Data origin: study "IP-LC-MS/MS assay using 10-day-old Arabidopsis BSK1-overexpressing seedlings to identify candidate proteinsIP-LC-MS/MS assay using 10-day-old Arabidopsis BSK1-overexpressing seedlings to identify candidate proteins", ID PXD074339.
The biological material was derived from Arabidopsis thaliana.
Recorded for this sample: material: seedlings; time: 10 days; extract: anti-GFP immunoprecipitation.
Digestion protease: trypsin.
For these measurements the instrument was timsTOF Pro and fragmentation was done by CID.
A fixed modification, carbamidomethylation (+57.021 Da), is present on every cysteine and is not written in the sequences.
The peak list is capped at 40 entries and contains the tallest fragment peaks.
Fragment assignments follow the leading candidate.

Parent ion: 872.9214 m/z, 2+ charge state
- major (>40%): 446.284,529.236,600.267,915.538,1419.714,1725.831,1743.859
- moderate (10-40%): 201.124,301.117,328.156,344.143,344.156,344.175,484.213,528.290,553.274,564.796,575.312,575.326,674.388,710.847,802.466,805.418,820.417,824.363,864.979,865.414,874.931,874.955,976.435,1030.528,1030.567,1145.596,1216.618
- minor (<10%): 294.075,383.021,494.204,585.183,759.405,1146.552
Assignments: y4 = 446.284; y5 = 575.312; y6 = 674.388; y8 = 915.538; y9 = 1030.567; y10 = 1145.596; y11 = 1216.618; b3 = 344.143; b5 = 529.236; b6 = 600.267; y10-NH3++ = 564.796; a2 = 201.124; internal-DAN = 301.117
Likeliest peptide: DIDANAN[+0.9840]DLQVESLAR
Reliability: very likely
Mods: deamidation on N7; Calculated monoisotopic mass: 1743.8275 Da; Precursor error: +0.4 ppm; Bond coverage: 8 of 15; Order not fixed by the main ion series: D1-D3, A4-N5, L9-Q10, S13-R16